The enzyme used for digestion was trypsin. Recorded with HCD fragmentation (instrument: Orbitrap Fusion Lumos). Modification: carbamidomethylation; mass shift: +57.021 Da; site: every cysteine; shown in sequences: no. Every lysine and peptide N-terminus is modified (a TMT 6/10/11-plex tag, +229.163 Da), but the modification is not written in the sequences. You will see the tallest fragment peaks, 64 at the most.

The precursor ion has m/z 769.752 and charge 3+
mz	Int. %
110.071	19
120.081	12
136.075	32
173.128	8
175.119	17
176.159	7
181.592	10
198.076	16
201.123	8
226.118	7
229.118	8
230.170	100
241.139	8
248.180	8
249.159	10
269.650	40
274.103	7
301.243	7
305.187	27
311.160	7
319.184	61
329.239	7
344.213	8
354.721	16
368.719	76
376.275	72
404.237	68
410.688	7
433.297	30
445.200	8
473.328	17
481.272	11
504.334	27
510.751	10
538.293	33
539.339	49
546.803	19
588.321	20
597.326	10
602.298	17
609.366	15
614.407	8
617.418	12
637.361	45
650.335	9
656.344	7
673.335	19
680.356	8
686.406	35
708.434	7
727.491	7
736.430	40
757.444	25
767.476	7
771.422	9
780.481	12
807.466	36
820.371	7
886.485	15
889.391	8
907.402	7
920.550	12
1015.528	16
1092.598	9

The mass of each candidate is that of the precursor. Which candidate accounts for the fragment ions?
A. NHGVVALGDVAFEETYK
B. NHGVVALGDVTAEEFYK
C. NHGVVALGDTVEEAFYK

The answer is C. Series b and y, matched ions: 16 for A, 18 for B and 21 for C.

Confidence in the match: 99%
Peak annotations: 110.071 imm. H; 120.081 imm. F; 136.075 imm. Y; 173.128 internal TV-CO; 201.123 internal TV; 229.118 internal VE; 230.170 whole tag; 241.139 b2++; 269.650 b3++; 274.103 internal GDT; 319.184 b4++; 344.213 b1; 368.719 b5++; 376.275 y1; 404.237 b6++; 481.272 b2; 538.293 b3; 539.339 y2; 546.803 b9++; 588.321 b10-H2O++; 597.326 b10++; 609.366 a4; 637.361 b4; 686.406 y3; 708.434 a5; 736.430 b5; 757.444 y4; 807.466 b6; 886.485 y5; 920.550 b7; 1015.528 y6; 1092.598 b9
Likely co-fragmented peptide: GEADAM(+15.99)SLDGGYIYIAGK (3+, m/z 769.06): 433.297 y2; 504.334 y3; 602.298 b4; 617.418 y4; 673.335 b5; 780.481 y5; 820.371 b6; 907.402 b7